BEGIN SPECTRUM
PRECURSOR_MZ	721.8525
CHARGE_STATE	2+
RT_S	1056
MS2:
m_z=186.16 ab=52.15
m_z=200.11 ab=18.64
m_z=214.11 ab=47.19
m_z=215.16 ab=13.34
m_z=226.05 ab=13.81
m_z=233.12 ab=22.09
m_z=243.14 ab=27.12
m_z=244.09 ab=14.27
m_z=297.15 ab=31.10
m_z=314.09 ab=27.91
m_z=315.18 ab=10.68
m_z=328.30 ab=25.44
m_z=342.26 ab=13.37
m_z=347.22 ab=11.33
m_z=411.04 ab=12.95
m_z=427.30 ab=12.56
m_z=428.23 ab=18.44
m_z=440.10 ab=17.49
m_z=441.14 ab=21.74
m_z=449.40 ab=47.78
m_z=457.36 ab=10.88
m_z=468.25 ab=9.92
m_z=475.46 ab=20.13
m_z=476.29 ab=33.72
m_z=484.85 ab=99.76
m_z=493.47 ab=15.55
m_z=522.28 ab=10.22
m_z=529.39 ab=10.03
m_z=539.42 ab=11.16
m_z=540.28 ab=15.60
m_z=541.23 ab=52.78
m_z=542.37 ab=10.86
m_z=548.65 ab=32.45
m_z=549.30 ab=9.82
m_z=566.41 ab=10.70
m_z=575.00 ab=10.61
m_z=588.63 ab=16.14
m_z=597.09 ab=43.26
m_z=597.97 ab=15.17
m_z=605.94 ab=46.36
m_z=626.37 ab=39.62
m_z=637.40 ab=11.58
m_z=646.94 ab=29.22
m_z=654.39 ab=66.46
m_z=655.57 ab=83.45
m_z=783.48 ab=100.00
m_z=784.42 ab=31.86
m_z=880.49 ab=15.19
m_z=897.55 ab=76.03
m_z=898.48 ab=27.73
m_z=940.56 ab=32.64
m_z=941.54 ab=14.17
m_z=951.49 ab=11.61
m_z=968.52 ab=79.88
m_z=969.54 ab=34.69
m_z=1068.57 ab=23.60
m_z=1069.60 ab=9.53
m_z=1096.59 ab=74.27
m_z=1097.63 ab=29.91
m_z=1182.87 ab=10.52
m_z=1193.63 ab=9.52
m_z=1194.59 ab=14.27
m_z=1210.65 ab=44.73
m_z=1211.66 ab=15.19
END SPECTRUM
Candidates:
  NGRVNIENAQNVD | almost certain, 99%
Mods: none; Precursor error: -0.4 ppm; Cleavages seen: 10 of 12; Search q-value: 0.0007; Taxon: Ruminiclostridium cellulolyticum; Peptide ends: one end was not made by the enzyme; Residues whose order the peaks leave open: N1-R3
Interpreted peaks: {"y2": 233.12, "y3": 347.22, "b3": 328.30, "b4": 427.30, "b5": 541.23, "b6": 654.39, "b7": 783.48, "b8": 897.55, "b8++": 449.40, "b9": 968.52, "b9++": 484.85, "b10": 1096.59, "b11": 1210.65, "b11++": 605.94, "b12++": 655.57, "b6-NH3": 637.40, "b8-NH3": 880.49, "b9-NH3": 951.49, "b11-NH3": 1193.63, "a10": 1068.57, "b5 M+1": 542.37, "b7 M+1": 784.42, "b8 M+1": 898.48, "b9 M+1": 969.54, "b10 M+1": 1097.63, "b11 M+1": 1211.66}

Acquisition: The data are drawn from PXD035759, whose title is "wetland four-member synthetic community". Recorded for this sample: organism: Ruminiclostridium cellulolyticum + Desulfovibrio vulgaris + Methanospirillum hungatei + Methanosaeta concilii; strain: H10 + Hildenborough + JF-1 + GP6; material: cells (quad-culture cell pellet); medium: modified VM medium with 10 g/L cellulose. Enzymatic digestion was performed using trypsin. These are HCD spectra acquired on LTQ Orbitrap Elite. Fragment tolerance: 0.5 m/z.